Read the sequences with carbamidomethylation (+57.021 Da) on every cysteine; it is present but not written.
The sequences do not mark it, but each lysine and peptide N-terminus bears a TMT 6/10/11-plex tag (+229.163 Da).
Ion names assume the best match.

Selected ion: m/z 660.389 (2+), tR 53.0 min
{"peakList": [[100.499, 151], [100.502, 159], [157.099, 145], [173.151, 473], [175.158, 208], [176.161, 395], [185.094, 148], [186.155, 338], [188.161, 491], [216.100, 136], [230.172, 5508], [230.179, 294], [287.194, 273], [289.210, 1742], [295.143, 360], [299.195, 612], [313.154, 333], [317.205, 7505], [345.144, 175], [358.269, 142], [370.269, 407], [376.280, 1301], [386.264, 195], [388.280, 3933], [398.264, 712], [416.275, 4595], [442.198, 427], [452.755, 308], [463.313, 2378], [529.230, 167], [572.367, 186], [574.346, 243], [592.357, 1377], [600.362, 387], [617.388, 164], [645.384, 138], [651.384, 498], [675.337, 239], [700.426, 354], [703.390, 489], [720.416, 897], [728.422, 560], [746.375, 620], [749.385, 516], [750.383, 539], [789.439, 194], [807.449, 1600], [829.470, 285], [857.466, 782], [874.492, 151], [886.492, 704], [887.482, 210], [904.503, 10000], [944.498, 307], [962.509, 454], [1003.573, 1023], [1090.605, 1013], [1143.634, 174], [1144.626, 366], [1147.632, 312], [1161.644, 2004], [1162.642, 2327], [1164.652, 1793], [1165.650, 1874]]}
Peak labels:
157.099,int. PS-CO
185.094,int. PS
216.100,int. SQ
230.172,tag ion
289.210,a(1)+
295.143,int. PSQ-H2O
313.154,int. PSQ
317.205,b(1)+
345.144,int. SQE
358.269,y(1)-H2O+
376.280,y(1)+
388.280,a(2)+
398.264,b(2)-H2O+
416.275,b(2)+
442.198,int. PSQE
452.755,y(6)++
463.313,y(2)+
529.230,int. PSQES
572.367,a(4)+
574.346,y(3)-H2O+
592.357,y(3)+
600.362,b(4)+
651.384,prec-H2O++
700.426,a(5)+
703.390,y(4)-NH3+
720.416,y(4)+
728.422,b(5)+
789.439,y(5)-H2O+
807.449,y(5)+
829.470,a(6)+
857.466,b(6)+
886.492,y(6)-H2O+
887.482,y(6)-NH3+
904.503,y(6)+
944.498,b(7)+
1003.573,y(7)+
Matches: {"SVPSQESK": "99%"}
Modified residues: only the fixed ones
Molecular formula: C51[13C]8H100N12[15N]2O19
Share of listed intensity explained: 75%
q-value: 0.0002
Species: Desulfitobacterium hafniense

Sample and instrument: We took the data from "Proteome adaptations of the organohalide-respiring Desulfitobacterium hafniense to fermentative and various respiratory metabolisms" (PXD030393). Biological source: Desulfitobacterium hafniense DCB-2. Protein digestion was performed with trypsin. Mass spectrometer Orbitrap Fusion Lumos, fragmentation HCD.